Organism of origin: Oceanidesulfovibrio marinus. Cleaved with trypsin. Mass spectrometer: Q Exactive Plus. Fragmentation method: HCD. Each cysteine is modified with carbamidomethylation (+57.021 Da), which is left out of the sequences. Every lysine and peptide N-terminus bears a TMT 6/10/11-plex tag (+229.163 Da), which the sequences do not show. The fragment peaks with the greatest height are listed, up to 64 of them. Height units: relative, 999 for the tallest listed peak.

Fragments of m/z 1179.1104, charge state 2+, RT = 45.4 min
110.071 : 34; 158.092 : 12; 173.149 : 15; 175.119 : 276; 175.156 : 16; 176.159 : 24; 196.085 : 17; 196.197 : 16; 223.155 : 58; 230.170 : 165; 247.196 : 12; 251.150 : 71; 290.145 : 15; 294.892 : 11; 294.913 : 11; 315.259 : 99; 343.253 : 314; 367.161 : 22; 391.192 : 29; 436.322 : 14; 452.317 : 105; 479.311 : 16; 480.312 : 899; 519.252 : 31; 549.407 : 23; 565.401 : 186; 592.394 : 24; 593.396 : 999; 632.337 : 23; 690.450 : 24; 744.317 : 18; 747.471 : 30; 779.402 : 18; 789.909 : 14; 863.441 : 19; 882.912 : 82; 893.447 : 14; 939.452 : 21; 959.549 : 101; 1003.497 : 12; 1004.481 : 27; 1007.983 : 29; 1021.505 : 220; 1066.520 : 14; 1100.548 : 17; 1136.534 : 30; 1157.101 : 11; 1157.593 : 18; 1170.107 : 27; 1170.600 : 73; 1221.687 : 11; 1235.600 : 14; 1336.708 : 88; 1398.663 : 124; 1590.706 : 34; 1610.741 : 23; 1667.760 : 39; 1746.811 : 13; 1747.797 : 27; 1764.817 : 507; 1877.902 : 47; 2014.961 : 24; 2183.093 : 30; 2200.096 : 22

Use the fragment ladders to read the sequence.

Since the precursor at m/z 1179.1104 has charge 2+, its neutral mass is 2356.206 Da.

y series from the C-terminal end, starting value H2O + H+ (19.018):
y1 175.119: +156.101 = R
y2 290.145: +115.026 = D
y3 391.192: +101.047 = T
y4 519.252: +128.060 = Q
y5 632.337: +113.085 = L/I
y6 779.402: +147.065 = F
y7 893.447: +114.045 = N
y8 1021.505: +128.058 = Q
y9 1136.534: +115.029 = D
y10 1235.600: +99.066 = V
y11 1398.663: +163.063 = Y
y13 1610.741: +212.078 = possibly D + P (order not shown)
y14 1667.760: +57.019 = G
y15 1764.817: +97.057 = P
y16 1877.902: +113.085 = L/I
y17 2014.961: +137.059 = H
From the last y ion to the whole peptide (MH+): 342.25 = L/I with the terminal +229.16

The b ladder begins at 1.007 (a proton) and is read from the N-terminus:
b1 343.253: +342.246 = L/I with the terminal +229.16
b2 480.312: +137.059 = H
b3 593.396: +113.084 = L/I
b4 690.450: +97.054 = P
b5 747.471: +57.021 = G
b7 959.549: +212.078 = possibly D + P (order not shown)
b9 1221.687: +262.138 = possibly V + Y (order not shown)
b10 1336.708: +115.021 = D
b ion 2183.093: +846.385 = an open gap
From the final b ion to the whole peptide (MH+ minus water): 156.11 = R

These steps get as far as LHLPG<212.078>YVDQNFLQTDR, leaving the gaps open. I and L are not distinguished.

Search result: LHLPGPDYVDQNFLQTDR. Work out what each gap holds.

212.078: PD, 212.080 by calculation
Calculated mass 2356.201 Da; observed 2356.206 Da.

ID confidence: 99%
Matched peaks: 175.12 is y1, 290.15 is y2, 391.19 is y3, 519.25 is y4, 632.34 is y5, 779.40 is y6, 893.45 is y7, 1021.51 is y8, 1136.53 is y9, 1235.60 is y10, 1398.66 is y11, 1610.74 is y13, 1667.76 is y14, 1764.82 is y15, 882.91 is y15(2+), 1877.90 is y16, 939.45 is y16(2+), 2014.96 is y17, 1007.98 is y17(2+), 343.25 is b1, 480.31 is b2, 593.40 is b3, 690.45 is b4, 747.47 is b5, 959.55 is b7, 1221.69 is b9, 1336.71 is b10, 789.91 is b12(2+), 863.44 is b13(2+), 2183.09 is b17, 158.09 is y1-NH3, 1003.50 is y8-H2O, 1004.48 is y8-NH3, 1746.81 is y15-H2O, 1747.80 is y15-NH3, 315.26 is a1, 452.32 is a2, 565.40 is a3, 1170.11 is prec-H2O(2+), 1170.60 is prec-NH3(2+), 223.16 is int. HL-CO, 251.15 is int. HL, 367.16 is int. PGPD, 110.07 is H immonium, 230.17 is tag ion